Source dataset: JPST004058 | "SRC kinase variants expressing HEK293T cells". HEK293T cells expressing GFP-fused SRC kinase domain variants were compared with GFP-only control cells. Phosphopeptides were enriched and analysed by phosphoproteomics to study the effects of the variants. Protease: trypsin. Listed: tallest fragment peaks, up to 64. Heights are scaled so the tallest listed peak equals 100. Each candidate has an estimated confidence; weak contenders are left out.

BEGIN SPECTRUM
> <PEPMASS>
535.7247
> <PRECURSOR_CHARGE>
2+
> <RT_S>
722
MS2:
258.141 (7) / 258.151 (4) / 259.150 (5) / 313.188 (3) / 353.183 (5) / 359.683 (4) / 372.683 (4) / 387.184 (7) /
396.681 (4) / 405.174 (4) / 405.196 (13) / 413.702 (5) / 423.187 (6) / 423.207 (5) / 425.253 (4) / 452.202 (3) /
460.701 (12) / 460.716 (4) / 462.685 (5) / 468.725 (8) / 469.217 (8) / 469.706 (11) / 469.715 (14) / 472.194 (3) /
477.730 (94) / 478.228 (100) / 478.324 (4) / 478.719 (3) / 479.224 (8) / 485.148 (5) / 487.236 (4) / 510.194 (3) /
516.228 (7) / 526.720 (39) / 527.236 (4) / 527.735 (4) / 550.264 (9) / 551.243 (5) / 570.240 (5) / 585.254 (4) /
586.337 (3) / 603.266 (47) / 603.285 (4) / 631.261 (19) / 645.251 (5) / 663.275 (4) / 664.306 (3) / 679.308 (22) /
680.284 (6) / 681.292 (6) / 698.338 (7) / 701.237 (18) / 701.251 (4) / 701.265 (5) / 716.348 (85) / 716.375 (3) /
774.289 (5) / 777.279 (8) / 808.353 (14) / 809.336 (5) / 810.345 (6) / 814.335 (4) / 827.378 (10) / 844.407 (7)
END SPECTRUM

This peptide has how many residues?
It contains 8 residues.

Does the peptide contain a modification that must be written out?
Yes: phosphorylation on S4.

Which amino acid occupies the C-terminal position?
Lysine (K).

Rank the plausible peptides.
{"QQLS[Phospho]EEEK": "confident, 99%"}

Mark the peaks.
{"y2-H2O": 258.14, "b3-NH3": 353.18, "y3-H2O": 387.18, "y3": 405.20, "y7-H2O++": 462.69, "y4-H2O": 516.23, "precursor-H2O++": 526.72, "y5-H3PO4": 603.27, "y5": 701.24, "y6-H3PO4": 716.35, "b6-H2O": 777.28, "y6": 814.34, "y7-H3PO4": 844.41}

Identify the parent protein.
RNA polymerase-associated protein LEO1 (LEO1, Q8WVC0), residues 202 to 209.